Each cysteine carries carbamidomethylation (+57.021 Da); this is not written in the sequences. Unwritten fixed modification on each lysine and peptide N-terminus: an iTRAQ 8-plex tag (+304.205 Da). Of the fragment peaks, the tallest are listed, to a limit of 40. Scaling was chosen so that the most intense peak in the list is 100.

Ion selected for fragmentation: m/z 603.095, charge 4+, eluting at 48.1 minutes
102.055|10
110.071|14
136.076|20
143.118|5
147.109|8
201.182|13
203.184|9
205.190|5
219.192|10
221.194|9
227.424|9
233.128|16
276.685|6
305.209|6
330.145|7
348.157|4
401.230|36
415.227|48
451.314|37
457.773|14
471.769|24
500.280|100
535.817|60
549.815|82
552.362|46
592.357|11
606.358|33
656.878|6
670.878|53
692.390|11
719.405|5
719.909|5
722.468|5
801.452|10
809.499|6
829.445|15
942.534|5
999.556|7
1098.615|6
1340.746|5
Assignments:
  451.314 y(1) +K
  552.362 y(2) +T
  276.685 y(2) 2+
  722.468 y(4) +GL
  809.499 y(5) +S
  692.390 b(3) +Q[-17.0265]LY
  829.445 b(4) +H
  415.227 b(4) 2+
  942.534 b(5) +L
  471.769 b(5) 2+
  999.556 b(6) +G
  500.280 b(6) 2+
  1098.615 b(7) +V
  549.815 b(7) 2+
  606.358 b(8) 2+ +I
  1340.746 b(9) +E
  670.878 b(9) 2+
  719.405 b(10) 2+ +P
  801.452 a(4)
  330.145 internal PYS-H2O
  348.157 internal PYS
  102.055 E immonium
  110.071 H immonium
  136.076 Y immonium
  305.209 intact tag
  719.909 b(10) 2+ iso1
Peptide call: Q[-17.0265]LYHLGVIEPYSGLTK [likely, 70%]

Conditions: Source organism: Capra hircus. Conditions of this sample: strain: Anhui white goat; material: ovary; itraq mix: prepubertal and pubertal ovaries. The digesting enzyme was trypsin. These spectra were measured on Q Exactive HF.